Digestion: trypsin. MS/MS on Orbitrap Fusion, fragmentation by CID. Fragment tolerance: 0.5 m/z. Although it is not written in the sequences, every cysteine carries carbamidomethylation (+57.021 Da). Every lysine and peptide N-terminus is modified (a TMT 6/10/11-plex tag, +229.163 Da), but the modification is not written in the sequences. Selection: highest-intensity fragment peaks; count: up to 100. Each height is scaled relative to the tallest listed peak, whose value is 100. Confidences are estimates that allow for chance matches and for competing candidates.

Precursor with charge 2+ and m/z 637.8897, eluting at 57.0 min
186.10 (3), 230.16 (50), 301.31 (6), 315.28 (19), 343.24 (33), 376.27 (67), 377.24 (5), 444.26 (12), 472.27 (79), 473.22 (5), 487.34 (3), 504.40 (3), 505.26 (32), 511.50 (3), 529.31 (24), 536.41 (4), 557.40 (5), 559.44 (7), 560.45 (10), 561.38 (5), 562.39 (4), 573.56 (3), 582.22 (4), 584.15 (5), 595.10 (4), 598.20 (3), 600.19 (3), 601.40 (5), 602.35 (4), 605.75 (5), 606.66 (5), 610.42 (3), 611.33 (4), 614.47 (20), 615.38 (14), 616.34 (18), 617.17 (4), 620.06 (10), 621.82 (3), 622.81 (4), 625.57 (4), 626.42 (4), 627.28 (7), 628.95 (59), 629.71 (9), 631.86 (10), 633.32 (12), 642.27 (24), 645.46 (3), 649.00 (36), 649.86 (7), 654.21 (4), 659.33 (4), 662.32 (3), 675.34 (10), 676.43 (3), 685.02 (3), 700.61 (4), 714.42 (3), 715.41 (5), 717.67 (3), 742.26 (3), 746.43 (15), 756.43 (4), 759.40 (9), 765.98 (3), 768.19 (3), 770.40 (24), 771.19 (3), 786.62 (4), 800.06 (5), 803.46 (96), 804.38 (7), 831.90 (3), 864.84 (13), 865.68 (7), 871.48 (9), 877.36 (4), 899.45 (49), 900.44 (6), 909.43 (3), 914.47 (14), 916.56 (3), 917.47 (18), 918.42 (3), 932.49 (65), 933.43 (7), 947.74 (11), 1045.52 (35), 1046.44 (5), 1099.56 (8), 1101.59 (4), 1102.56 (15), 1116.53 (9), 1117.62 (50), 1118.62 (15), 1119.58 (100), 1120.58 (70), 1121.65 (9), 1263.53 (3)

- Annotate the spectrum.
  803.46 = y5, 472.27 = b2, 376.27 = y1, 932.49 = y6, 628.95 = parent-H2O 2+, 899.45 = b6, 343.24 = b1, 505.26 = y2, 642.27 = b4, 529.31 = b3, 770.40 = b5, 315.28 = a1, 616.34 = y3-NH3, 746.43 = y4, 914.47 = y6-H2O, 444.26 = a2, 633.32 = y3, 871.48 = a6, 933.43 = y6 isotope, 804.38 = y5 isotope, 900.44 = b6 isotope, 473.22 = b2 isotope, 377.24 = y1 isotope, 617.17 = y3-NH3 isotope, 487.34 = y2-H2O

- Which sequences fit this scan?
    LEGLQEK (secure)

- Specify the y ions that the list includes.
  y1, y2, y3, y4, y5 and y6.